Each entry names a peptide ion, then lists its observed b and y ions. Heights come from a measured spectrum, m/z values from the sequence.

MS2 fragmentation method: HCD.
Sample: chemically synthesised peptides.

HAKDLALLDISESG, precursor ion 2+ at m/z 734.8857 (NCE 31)
163.071 | 22 (y2)
209.103 | 14 (b2)
292.114 | 5 (y3)
337.198 | 3 (b3)
375.219 | 10 (b7²⁺)
379.146 | 12 (y4)
431.761 | 13 (b8²⁺)
452.225 | 6 (b4)
489.274 | 100 (b9²⁺)
492.230 | 5 (y5)
545.816 | 21 (b10²⁺)
565.309 | 9 (b5)
589.332 | 13 (b11²⁺)
607.257 | 2 (y6)
630.838 | 1 (y12²⁺)
636.346 | 17 (b6)
653.854 | 7 (b12²⁺)
697.370 | 6 (b13²⁺)
720.341 | 2 (y7)
749.430 | 30 (b7)
862.515 | 26 (b8)
977.541 | 45 (b9)
1090.625 | 22 (b10)
1177.658 | 9 (b11)
1260.668 | 1 (y12)
1306.700 | 1 (b12)

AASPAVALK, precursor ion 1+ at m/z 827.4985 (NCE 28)
143.081 | 2 (b2)
147.113 | 6 (y1)
230.114 | 6 (b3)
260.197 | 11 (y2)
327.166 | 6 (b4)
331.234 | 62 (y3)
398.203 | 39 (b5)
430.302 | 35 (y4)
497.272 | 67 (b6)
568.309 | 100 (b7)
598.392 | 99 (y6)
681.393 | 47 (b8)
685.424 | 35 (y7)
756.461 | 4 (y8)

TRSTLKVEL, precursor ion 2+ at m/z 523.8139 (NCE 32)
132.102 | 10 (y1)
258.156 | 4 (b2)
261.145 | 12 (y2)
344.211 | 6 (b6²⁺)
345.188 | 2 (b3)
360.213 | 5 (y3)
393.745 | 68 (b7²⁺)
446.236 | 8 (b4)
458.267 | 67 (b8²⁺)
473.290 | 1 (y8²⁺)
488.308 | 5 (y4)
559.320 | 86 (b5)
601.392 | 1 (y5)
687.415 | 100 (b6)
786.483 | 40 (b7)
789.472 | 4 (y7)
915.526 | 4 (b8)

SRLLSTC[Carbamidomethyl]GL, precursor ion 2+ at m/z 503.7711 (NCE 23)
132.102 | 69 (y1)
189.123 | 76 (y2)
244.140 | 6 (b2)
279.174 | 20 (b5²⁺)
349.154 | 39 (y3)
357.224 | 5 (b3)
438.224 | 26 (b8²⁺)
450.202 | 16 (y4)
470.309 | 56 (b4)
537.234 | 25 (y5)
557.341 | 21 (b5)
658.388 | 45 (b6)
763.402 | 5 (y7)
818.419 | 100 (b7)
875.440 | 94 (b8)

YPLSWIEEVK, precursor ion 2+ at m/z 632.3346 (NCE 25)
147.113 | 9 (y1)
246.181 | 17 (y2)
261.123 | 25 (b2)
374.207 | 12 (b3)
375.224 | 3 (y3)
402.219 | 1 (y6²⁺)
445.735 | 1 (y7²⁺)
461.239 | 7 (b4)
502.277 | 4 (y8²⁺)
504.266 | 6 (y4)
550.803 | 100 (y9²⁺)
617.350 | 9 (y5)
647.319 | 3 (b5)
760.403 | 2 (b6)
803.430 | 18 (y6)
889.445 | 3 (b7)
890.462 | 47 (y7)
1003.546 | 40 (y8)
1018.488 | 9 (b8)
1100.599 | 15 (y9)
1117.556 | 2 (b9)

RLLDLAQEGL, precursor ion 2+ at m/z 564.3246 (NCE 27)
132.102 | 34 (y1)
189.123 | 50 (y2)
270.192 | 2 (b2)
306.197 | 2 (b5²⁺)
318.166 | 17 (y3)
341.716 | 24 (b6²⁺)
383.277 | 9 (b3)
405.745 | 13 (b7²⁺)
446.225 | 9 (y4)
470.267 | 19 (b8²⁺)
498.303 | 17 (b4)
498.777 | 13 (b9²⁺)
517.262 | 5 (y5)
611.388 | 50 (b5)
630.346 | 1 (y6)
682.425 | 79 (b6)
810.483 | 100 (b7)
939.526 | 66 (b8)
996.547 | 37 (b9)

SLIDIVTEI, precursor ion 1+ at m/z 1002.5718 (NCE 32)
201.123 | 56 (b2)
314.207 | 18 (b3)
362.192 | 5 (y3)
429.234 | 100 (b4)
542.318 | 22 (b5)
641.387 | 4 (b6)

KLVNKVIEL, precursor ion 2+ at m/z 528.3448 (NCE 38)
132.102 | 79 (y1)
242.186 | 33 (b2)
261.145 | 28 (y2)
292.200 | 2 (b5²⁺)
341.255 | 60 (b3)
341.734 | 16 (b6²⁺)
374.229 | 7 (y3)
398.276 | 8 (b7²⁺)
455.298 | 100 (b4)
462.797 | 4 (b8²⁺)
583.393 | 68 (b5)
601.392 | 15 (y5)
682.461 | 49 (b6)
715.435 | 13 (y6)
795.545 | 23 (b7)
814.503 | 17 (y7)
924.588 | 7 (b8)
927.587 | 5 (y8)

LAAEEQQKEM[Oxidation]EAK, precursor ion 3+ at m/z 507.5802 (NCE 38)
147.113 | 61 (y1)
185.128 | 93 (b2)
218.150 | 100 (y2)
256.166 | 9 (b3)
347.193 | 13 (y3)
494.228 | 30 (y4)
504.245 | 4 (y8²⁺)
514.251 | 4 (b5)
514.256 | 4 (b9²⁺)
568.766 | 18 (y9²⁺)
623.271 | 43 (y5)
633.288 | 31 (y10²⁺)
652.295 | 6 (b11²⁺)
668.806 | 51 (y11²⁺)
704.325 | 36 (y12²⁺)
751.365 | 39 (y6)
879.424 | 24 (y7)
1007.483 | 15 (y8)
1136.525 | 18 (y9)
1265.568 | 3 (y10)

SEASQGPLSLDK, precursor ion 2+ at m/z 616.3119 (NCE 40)
147.113 | 31 (y1)
217.082 | 100 (b2)
262.140 | 22 (y2)
288.119 | 18 (b3)
336.700 | 2 (y6²⁺)
375.151 | 3 (b4)
375.224 | 14 (y3)
429.240 | 2 (y8²⁺)
462.256 | 37 (y4)
575.340 | 3 (y5)
672.393 | 15 (y6)
729.414 | 32 (y7)
857.473 | 4 (y8)
944.505 | 11 (y9)
1015.542 | 10 (y10)